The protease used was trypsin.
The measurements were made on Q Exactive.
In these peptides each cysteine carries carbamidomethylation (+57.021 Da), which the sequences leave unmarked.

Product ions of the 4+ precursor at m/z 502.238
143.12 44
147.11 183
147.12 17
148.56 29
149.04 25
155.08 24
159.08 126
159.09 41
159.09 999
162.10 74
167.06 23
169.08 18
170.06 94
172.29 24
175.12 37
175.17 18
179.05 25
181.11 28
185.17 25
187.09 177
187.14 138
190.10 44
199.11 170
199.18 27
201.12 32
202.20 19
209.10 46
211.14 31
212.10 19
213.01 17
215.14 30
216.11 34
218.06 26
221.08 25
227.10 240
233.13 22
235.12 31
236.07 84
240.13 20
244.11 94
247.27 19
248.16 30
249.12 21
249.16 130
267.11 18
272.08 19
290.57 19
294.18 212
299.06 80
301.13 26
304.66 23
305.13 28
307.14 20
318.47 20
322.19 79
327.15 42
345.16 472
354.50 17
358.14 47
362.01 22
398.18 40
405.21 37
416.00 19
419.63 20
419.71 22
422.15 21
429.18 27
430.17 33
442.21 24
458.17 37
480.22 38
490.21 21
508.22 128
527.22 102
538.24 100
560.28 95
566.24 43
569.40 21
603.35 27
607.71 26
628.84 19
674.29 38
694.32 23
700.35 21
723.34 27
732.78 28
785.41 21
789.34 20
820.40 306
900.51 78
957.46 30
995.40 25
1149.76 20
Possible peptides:
#1 TGWYLPEMAHPYHEFK	very high, 99%
Chemical formula: C96H128N22O24S
Monoisotopic mass: 2004.9193 Da
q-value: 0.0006
Measured neutral mass: 2004.923 Da
Assigned peaks:
147.11 y1
159.08 b2
159.09 W immonium
181.11 internal AH-28
199.11 internal PE-28
209.10 internal AH
211.14 internal LP
216.11 internal GW-28
227.10 internal PE
235.12 internal HP
244.11 internal GW
267.11 internal HE
294.18 y2
301.13 internal YH
327.15 b3-18
345.16 b3
358.14 internal PEM
398.18 internal HPY
405.21 y3-18
429.18 internal PEMA
430.17 internal YHE
480.22 a4
490.21 b4-18
508.22 b4
527.22 internal PYHE
560.28 y4
566.24 internal PEMAH
674.29 internal PYHEF
700.35 b6-18
723.34 y5
820.40 y6
957.46 y7